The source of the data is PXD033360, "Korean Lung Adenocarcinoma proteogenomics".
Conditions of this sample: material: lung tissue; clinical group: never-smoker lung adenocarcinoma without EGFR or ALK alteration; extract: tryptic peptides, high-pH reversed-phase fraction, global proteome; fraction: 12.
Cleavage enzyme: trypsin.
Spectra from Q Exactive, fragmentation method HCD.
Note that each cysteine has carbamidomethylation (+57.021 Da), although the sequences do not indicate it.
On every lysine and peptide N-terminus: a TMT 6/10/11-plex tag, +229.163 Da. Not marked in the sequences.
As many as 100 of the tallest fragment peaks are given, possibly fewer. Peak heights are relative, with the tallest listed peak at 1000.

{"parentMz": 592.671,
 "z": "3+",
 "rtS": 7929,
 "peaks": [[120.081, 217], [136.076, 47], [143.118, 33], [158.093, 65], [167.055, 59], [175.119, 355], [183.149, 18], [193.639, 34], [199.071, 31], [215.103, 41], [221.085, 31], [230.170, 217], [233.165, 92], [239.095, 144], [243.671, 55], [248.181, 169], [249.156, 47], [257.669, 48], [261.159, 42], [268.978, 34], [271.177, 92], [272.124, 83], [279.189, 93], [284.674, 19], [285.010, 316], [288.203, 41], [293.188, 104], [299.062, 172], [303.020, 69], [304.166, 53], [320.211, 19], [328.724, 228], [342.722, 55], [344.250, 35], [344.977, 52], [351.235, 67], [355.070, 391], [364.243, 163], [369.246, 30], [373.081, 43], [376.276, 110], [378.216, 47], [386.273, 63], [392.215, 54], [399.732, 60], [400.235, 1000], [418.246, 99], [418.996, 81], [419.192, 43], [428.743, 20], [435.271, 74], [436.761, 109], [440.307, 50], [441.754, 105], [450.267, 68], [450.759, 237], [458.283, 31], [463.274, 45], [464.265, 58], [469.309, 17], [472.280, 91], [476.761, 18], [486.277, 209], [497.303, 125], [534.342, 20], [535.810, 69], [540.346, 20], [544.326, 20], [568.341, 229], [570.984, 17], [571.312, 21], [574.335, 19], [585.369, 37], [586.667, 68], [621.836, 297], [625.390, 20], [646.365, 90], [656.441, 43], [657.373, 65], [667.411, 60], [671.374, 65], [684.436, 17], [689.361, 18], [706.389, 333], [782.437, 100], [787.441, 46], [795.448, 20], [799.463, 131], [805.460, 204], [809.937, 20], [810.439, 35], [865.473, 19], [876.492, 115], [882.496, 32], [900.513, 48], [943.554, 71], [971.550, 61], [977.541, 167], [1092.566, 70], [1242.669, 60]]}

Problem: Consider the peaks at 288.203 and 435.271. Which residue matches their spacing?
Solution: The residue matching the gap of 147.068 is phenylalanine (F), residue mass 147.068.

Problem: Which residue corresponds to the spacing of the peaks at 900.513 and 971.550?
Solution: The difference is 71.037, which corresponds to alanine (A), residue mass 71.037.

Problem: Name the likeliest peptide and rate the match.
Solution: RQAVDTAVDGVFIR
Certainty: very high

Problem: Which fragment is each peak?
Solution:
immonium F: 120.081
y1-NH3: 158.093
y1: 175.119
b1++: 193.639
internal VD: 215.103
intact tag: 230.170
internal FI-CO: 233.165
b2-NH3++: 249.156
b2++: 257.669
internal FI: 261.159
y2-NH3: 271.177
internal VDG: 272.124
b3-NH3++: 284.674
y2: 288.203
b3++: 293.188
internal GVF: 304.166
b4++: 342.722
b1: 386.273
b5++: 400.235
y3-NH3: 418.246
internal DGVF: 419.192
y3: 435.271
b6-H2O++: 441.754
b6++: 450.759
b7++: 486.277
b2-NH3: 497.303
y4: 534.342
b8++: 535.810
b3-NH3: 568.341
y5-NH3: 574.335
b3: 585.369
parent-H2O+++: 586.667
b10++: 621.836
a4: 656.441
b4-NH3: 667.411
b11++: 671.374
b4: 684.436
y6-NH3: 689.361
y6: 706.389
b5-NH3: 782.437
y7-H2O: 787.441
b5: 799.463
y7: 805.460
y8: 876.492
b6-H2O: 882.496
b6: 900.513
a7: 943.554
b7: 971.550
y9: 977.541
y10: 1092.566
b10: 1242.669

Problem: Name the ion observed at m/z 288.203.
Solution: The ion y2 accounts for m/z 288.203: the last 2 residues (IR), charge 1+.

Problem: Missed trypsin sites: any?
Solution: 1, after R1.

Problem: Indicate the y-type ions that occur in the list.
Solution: y1, y2, y3, y4, y6, y7, y8, y9 and y10.

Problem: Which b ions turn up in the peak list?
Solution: b1, b2, b3, b4, b5, b6, b7, b8, b10 and b11.